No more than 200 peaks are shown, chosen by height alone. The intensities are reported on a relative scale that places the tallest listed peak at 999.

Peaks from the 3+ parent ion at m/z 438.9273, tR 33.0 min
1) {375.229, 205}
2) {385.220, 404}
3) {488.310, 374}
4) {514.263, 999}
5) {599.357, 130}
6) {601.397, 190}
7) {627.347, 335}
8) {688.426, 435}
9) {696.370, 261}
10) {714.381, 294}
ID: RLDELSIIDLK
Certainty: 99%
Mods: none
Precursor mass error: +3.5 ppm
Matched intensity: 100%
Cleavages seen: 6 of 10
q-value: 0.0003
Marked peaks:
| m/z | ion |
|---|---|
| 375.229 | y_3 |
| 385.220 | b_3 |
| 488.310 | y_4 |
| 514.263 | b_4 |
| 599.357 | a_5 |
| 601.397 | y_5 |
| 627.347 | b_5 |
| 688.426 | y_6 |
| 696.370 | b_6-H2O |
| 714.381 | b_6 |

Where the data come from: Sample organism: Arabidopsis thaliana. Sample details: material: rosette leaf, StrepTactin affinity eluate. Digestion was done with trypsin. Acquisition instrument: Q Exactive.